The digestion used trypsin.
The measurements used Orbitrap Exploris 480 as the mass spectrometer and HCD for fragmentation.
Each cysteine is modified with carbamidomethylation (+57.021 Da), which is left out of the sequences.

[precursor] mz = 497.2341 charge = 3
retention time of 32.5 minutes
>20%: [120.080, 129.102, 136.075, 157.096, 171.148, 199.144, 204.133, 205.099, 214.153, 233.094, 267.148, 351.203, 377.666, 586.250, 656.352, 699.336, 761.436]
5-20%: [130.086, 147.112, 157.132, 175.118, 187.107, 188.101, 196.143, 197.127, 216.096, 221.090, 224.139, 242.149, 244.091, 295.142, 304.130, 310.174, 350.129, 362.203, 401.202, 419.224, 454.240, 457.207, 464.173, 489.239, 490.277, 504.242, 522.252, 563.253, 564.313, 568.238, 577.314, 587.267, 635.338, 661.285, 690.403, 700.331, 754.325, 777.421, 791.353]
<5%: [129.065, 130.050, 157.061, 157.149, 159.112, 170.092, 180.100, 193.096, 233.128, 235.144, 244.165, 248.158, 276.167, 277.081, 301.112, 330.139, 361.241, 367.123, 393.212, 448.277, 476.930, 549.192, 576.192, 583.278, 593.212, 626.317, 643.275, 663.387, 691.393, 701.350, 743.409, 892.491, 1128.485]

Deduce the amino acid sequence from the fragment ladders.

The precursor, m/z 497.2341 with charge state 3+, has neutral mass 1488.680 Da.

The y series is read from the C-terminus and starts from water plus a proton (19.018):
y1 147.112: +128.094 = K
y2 310.174: +163.062 = Y
y3 457.207: +147.033 = M(+15.99)
y4 586.250: +129.043 = E
y5 699.336: +113.086 = L/I
y(n) 1128.485: +429.149 = an unresolved gap
From the last y ion to the intact peptide (MH+): 361.20 = an unresolved gap

b series from the N-terminal end, starting value H+ (1.007):
b2 199.144: +198.137 = a gap consistent with V + V
b3 362.203: +163.059 = Y
b4 419.224: +57.021 = G
b(n) 791.353: +372.129 = an unresolved gap

From these steps alone: {198.137}YG{372.129}LEM[+15.9949]YK. I and L are not distinguished.

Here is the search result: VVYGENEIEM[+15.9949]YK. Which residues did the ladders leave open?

198.137: VV, 198.137 by calculation
372.129: ENE, 372.128 by calculation
The whole peptide comes to 1488.681 Da, against 1488.680 measured.

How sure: confident
Peak identities:
- y1-H2O, 129.10
- y1-NH3, 130.09
- imm(Y), 136.08
- y1, 147.11
- a2, 171.15
- b2, 199.14
- internal GEN, 301.11
- y2, 310.17
- internal YGE, 350.13
- b3, 362.20
- y3-CH4SO, 393.21
- b4, 419.22
- y3, 457.21
- internal YGEN, 464.17
- y4-CH4SO, 522.25
- y4-H2O, 568.24
- y4, 586.25
- y5-CH4SO, 635.34
- y5, 699.34
- b7, 791.35
- y9, 1128.49